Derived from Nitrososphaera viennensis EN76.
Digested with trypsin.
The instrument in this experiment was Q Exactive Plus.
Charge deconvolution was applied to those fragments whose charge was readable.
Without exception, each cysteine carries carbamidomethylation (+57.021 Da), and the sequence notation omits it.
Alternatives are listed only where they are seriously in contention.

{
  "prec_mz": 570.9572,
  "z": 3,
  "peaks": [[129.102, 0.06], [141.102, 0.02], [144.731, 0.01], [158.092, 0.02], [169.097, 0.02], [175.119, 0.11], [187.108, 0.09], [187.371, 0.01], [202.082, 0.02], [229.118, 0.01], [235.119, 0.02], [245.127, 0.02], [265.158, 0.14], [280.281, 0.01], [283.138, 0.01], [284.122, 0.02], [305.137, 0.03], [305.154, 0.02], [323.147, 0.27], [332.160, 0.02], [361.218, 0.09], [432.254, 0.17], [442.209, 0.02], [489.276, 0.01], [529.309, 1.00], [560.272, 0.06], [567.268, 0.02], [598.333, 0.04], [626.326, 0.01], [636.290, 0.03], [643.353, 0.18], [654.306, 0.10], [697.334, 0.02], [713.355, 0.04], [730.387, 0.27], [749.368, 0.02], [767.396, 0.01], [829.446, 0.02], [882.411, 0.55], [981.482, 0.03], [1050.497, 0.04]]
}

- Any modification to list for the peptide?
  No modifications to list.

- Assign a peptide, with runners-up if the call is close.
  NAHPFSLDVSNPASVR
Estimated confidence: near certain, 99%

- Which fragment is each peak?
  529.309 [y5]; 882.411 [b8]; 323.147 [b3]; 730.387 [y7]; 643.353 [y6]; 432.254 [y4]; 265.158 [y5++]; 175.119 [y1]; 654.306 [b6]; 361.218 [y3]; 187.108 [int. VS]; 560.272 [int. PFSLD]; 1050.497 [b10-H2O]; 713.355 [y7-NH3]; 305.137 [b3-H2O]; 636.290 [b6-H2O]; 981.482 [b9]; 567.268 [b5]; 245.127 [int. PF]; 235.119 [int. HP]; 141.102 [int. PA-CO]; 829.446 [y8]; 749.368 [b7-H2O]; 169.097 [int. PA]; 158.092 [a2]; 332.160 [int. PFS]; 202.082 [int. SN]; 283.138 [int. NPA]; 626.326 [y6-NH3]; 229.118 [int. LD]

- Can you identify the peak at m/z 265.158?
  Ion: y5++. m/z: 265.158. Corresponds to the last 5 residues (PASVR), charge 2+.

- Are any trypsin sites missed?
  Count: 0.